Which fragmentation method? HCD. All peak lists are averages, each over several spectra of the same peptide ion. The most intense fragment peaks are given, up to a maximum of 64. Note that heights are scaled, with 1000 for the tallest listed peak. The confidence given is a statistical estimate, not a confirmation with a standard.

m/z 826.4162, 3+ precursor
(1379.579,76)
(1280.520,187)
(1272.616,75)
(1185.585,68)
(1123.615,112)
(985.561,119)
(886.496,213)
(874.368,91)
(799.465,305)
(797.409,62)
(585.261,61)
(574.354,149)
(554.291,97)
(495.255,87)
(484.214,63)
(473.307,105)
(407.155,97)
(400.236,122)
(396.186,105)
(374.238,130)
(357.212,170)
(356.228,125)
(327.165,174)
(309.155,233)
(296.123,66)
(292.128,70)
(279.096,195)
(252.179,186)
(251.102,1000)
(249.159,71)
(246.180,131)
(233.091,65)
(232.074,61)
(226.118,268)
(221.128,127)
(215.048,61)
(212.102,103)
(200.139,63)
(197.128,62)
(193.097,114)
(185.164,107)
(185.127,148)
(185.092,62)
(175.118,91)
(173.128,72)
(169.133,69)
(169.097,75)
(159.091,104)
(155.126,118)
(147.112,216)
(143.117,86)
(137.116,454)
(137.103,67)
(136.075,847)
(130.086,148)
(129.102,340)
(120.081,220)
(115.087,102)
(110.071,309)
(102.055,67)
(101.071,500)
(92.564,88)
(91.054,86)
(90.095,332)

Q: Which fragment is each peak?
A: 101.071 = Imm-Q | 129.102 = y1-H2O | 130.086 = y1-NH3 | 136.075 = Imm-Y | 147.112 = y1 | 185.092 = SP internal | 226.118 = PQ internal | 232.074 = QC internal | 246.180 = y2 | 251.102 = a2 | 279.096 = b2 | 292.128 = YQ internal | 309.155 = PQT-H2O internal | 327.165 = PQT internal | 356.228 = y3-H2O | 357.212 = y3-NH3 | 374.238 = y3 | 400.236 = y7^2 | 407.155 = b3 | 473.307 = y4 | 484.214 = PRDD internal | 554.291 = PQTVQ internal | 574.354 = y5 | 799.465 = y7 | 886.496 = y8 | 985.561 = y9 | 1280.520 = b11 | 1379.579 = b12

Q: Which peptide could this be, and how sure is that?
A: DYQCSVTPRDDVIVSPQTVQVK
Chance of being right: 99%

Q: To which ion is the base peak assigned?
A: That's a2 at m/z 251.102, in other words the first 2 residues (DY), charge 1+, minus CO.